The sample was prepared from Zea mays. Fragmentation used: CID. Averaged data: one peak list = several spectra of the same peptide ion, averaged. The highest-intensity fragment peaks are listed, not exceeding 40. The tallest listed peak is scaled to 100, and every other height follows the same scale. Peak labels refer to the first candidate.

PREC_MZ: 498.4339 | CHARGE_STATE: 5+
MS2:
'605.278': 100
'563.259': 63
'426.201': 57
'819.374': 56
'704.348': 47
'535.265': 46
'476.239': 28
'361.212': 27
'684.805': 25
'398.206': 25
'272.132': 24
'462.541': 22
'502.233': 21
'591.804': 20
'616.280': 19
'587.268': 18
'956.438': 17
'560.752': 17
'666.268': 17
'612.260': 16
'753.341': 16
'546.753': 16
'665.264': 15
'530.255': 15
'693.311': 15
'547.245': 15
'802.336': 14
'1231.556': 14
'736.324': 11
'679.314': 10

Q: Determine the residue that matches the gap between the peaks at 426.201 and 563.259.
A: Gap 137.058: histidine (H), residue mass 137.059.

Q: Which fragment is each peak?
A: 272.132 (b2); 361.212 (y3); 398.206 (a4); 426.201 (b4); 462.541 (b12+++); 476.239 (y4); 535.265 (a5); 560.752 (b9++); 563.259 (b5); 587.268 (y5-H2O); 605.278 (y5); 616.280 (y11++); 684.805 (y12++); 693.311 (b12++); 704.348 (y6); 753.341 (y13++); 802.336 (y7-NH3); 819.374 (y7); 956.438 (y8); 1231.556 (y11)

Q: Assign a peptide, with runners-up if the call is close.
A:
- RDPGHPHWHHGAFHDVEDSVR (confidence 0.99)

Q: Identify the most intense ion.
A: The ion observed at m/z 605.278 is y5. It represents the last 5 residues (EDSVR), charge 1+.

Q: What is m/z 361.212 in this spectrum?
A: Assignment for m/z 361.212: y3, i.e. the last 3 residues (SVR), charge 1+.

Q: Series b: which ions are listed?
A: b2, b4, b5, b9 and b12.